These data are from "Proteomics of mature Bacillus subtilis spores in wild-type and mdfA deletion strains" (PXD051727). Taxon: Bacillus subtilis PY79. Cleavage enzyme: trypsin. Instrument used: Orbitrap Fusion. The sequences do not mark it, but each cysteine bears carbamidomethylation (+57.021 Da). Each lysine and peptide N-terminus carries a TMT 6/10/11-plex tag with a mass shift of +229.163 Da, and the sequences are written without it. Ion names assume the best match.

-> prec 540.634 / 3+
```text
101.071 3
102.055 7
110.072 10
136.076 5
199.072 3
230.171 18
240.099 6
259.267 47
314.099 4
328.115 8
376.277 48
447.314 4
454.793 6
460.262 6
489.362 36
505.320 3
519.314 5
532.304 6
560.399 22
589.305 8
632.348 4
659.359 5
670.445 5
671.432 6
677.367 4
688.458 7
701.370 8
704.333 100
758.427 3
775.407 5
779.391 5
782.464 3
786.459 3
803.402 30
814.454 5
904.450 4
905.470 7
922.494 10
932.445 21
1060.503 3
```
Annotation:
mz,ion
101.071,Imm-Q
102.055,Imm-E
230.171,cleaved tag
376.277,y1
460.262,b2
489.362,y2
560.399,y3
589.305,b3
670.445,y4-18
671.432,y4-17
688.458,y4
704.333,b4
775.407,a5
803.402,b5
904.450,a6
932.445,b6
1060.503,b7
Candidate: TEEDVEQALK
Reliability: near certain, 99%
Runners-up: none close
Modifications: only the fixed ones; Chemical formula: C64[13C]8H120N14[15N]2O25; Calculated monoisotopic mass: 1618.8820 Da; Intensity explained: 67%; Cleavages seen: 8 of 9; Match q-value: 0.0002; Protein: Glycerol uptake operon antiterminator regulatory protein (glpP, P30300); Taxon: Bacillus subtilis